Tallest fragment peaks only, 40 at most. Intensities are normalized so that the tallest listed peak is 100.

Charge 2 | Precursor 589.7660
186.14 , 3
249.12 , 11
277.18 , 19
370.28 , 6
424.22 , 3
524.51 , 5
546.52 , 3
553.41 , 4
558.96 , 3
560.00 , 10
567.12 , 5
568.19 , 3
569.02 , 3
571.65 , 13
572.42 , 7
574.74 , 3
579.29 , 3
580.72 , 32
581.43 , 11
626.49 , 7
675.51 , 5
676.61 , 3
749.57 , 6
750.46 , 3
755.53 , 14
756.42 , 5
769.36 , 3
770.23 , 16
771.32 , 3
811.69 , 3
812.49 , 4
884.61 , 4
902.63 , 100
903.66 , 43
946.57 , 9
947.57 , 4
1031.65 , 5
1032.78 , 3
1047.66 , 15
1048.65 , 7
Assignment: EM[Oxidation]M[Oxidation]LAGGFYK
Probability correct: 70%
Lower-ranked matches: nothing close
Interpreted peaks: 249.12 [a2] | 277.18 [b2] | 424.22 [b3] | 553.41 [y5-H2O] | 571.65 [y5] | 580.72 [precursor-H2O++] | 755.53 [y7] | 756.42 [y7 isotope] | 884.61 [y8-H2O] | 902.63 [y8] | 903.66 [y8 isotope] | 1031.65 [y9-H2O] | 1032.78 [y9-H2O isotope]

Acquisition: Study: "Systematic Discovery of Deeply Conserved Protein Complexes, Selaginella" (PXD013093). Sample origin: Selaginella moellendorffii. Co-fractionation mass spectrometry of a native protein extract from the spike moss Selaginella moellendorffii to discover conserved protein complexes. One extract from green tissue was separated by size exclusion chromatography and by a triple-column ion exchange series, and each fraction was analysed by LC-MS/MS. Experimental condition: run type: fraction series; material: green tissue; extract: native protein extract, size exclusion chromatography; fraction: SEC fraction 20. The proteins had been digested by trypsin. Analysis was carried out on Orbitrap Fusion Lumos. Expect fragment mass errors of up to 0.5 m/z.